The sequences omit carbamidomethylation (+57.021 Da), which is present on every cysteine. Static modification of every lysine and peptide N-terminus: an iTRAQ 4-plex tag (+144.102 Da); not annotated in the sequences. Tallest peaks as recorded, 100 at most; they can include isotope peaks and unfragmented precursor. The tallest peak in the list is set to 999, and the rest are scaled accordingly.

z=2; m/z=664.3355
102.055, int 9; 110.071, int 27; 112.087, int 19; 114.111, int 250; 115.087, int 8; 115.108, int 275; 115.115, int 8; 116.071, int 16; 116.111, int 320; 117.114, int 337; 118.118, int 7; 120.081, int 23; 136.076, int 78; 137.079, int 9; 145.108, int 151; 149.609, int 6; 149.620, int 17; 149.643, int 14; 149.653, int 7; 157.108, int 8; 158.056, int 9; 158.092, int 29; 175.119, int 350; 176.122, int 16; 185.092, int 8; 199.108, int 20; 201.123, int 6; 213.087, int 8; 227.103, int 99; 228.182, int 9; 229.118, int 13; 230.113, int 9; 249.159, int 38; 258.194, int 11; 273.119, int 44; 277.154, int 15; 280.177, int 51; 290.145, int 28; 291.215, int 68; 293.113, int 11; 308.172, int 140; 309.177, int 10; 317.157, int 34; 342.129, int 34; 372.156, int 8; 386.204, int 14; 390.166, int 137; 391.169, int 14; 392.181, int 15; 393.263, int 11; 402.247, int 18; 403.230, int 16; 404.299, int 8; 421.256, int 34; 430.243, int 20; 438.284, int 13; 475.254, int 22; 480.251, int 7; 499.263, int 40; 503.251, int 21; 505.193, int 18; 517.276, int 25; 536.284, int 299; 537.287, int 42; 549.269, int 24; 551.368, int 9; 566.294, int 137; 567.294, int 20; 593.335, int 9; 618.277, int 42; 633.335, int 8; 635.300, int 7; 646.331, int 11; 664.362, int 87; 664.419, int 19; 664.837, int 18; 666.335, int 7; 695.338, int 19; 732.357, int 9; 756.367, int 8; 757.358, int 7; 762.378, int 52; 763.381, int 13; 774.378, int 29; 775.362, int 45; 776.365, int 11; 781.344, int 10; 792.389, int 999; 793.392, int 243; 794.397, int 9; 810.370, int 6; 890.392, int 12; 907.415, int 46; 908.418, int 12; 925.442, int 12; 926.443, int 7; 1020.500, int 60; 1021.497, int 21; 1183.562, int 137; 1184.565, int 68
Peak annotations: 102.055 is E immonium, 112.087 is R-NH3 immonium, 114.111 is reporter, 115.108 is reporter, 115.115 is reporter, 116.111 is reporter, 117.114 is reporter, 118.118 is reporter isotope, 136.076 is Y immonium, 137.079 is Y immonium isotope, 145.108 is tag ion, 157.108 is y1-H2O, 158.092 is y1-NH3, 175.119 is y1, 176.122 is y1 isotope, 185.092 is internal DP-CO, 199.108 is internal PE-CO, 201.123 is internal LD-CO, 213.087 is internal DP, 227.103 is internal PE, 229.118 is internal LD, 249.159 is internal YI-CO, 273.119 is y2-NH3, 277.154 is internal YI, 280.177 is a1, 290.145 is y2, 293.113 is internal EY, 308.172 is b1, 309.177 is b1 isotope, 342.129 is internal DPE, 372.156 is internal PEY-H2O, 386.204 is y3-NH3, 390.166 is internal PEY, 391.169 is internal PEY isotope, 392.181 is internal YID, 393.263 is a2, 403.230 is y3, 421.256 is b2, 503.251 is internal PEYI, 505.193 is internal DPEY, 536.284 is b3, 537.287 is b3 isotope, 549.269 is y4-NH3, 566.294 is y4, 567.294 is y4 isotope, 618.277 is internal PEYID, 633.335 is b4, 695.338 is y5, 762.378 is b5, 763.381 is b5 isotope, 774.378 is y6-H2O, 775.362 is y6-NH3, 776.365 is y6-NH3 isotope, 792.389 is y6, 793.392 is y6 isotope, 794.397 is y6 2nd isotope, 890.392 is y7-NH3, 907.415 is y7, 908.418 is y7 isotope, 925.442 is b6, 926.443 is b6 isotope, 1020.500 is y8, 1021.497 is y8 isotope
Call: YLDPEYIDR
Estimated confidence: 99%
Mods: only the fixed ones; Monoisotopic mass: 1326.6578 Da; Precursor mass error: -1.0 ppm; Cleavages seen: 8 of 8

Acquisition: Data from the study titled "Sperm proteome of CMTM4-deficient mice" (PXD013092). Sample source (organism): Mus musculus. Experimental condition: material: sperm; itraq mix: Cmtm4 knockout and wild type. Digestion enzyme: trypsin. The data come from Q Exactive.